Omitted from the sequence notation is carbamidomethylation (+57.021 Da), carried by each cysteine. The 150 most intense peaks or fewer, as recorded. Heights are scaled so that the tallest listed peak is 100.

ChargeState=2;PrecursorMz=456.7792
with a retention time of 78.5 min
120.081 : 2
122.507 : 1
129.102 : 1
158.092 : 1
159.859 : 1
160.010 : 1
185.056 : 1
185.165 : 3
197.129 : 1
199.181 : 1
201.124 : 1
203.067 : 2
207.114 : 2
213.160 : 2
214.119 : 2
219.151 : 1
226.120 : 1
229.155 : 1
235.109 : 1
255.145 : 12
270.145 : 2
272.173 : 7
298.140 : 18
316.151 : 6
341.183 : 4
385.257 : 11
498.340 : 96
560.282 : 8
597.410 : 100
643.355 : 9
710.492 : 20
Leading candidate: DSLVLLPR (secure)
Modified residues: none | Theoretical neutral mass: 911.5440 Da | Precursor error: -0.2 ppm | Matched intensity: 89% | Backbone bonds with an ion: 5 of 7 | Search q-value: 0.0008 | Species: Homo sapiens | Peptide ends: one end was not made by the enzyme | Order not shown by the fragments: D1-S2, P7-R8
Fragment ions: {"272.173": "y2", "385.257": "y3", "498.340": "y4", "597.410": "y5", "710.492": "y6", "203.067": "b2", "316.151": "b3", "158.092": "y1-NH3", "255.145": "y2-NH3", "185.056": "b2-H2O", "298.140": "b3-H2O", "185.165": "int LV-CO", "201.124": "int SL", "213.160": "int LV"}

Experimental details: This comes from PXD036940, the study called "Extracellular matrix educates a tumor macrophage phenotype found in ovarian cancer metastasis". The material is from Homo sapiens. Sample conditions: clinical group: ovarian cancer metastasis; extract: ECM enrichment, urea solubilization, trypsin digest. Protein cleavage by trypsin. The measurements were made on Q Exactive.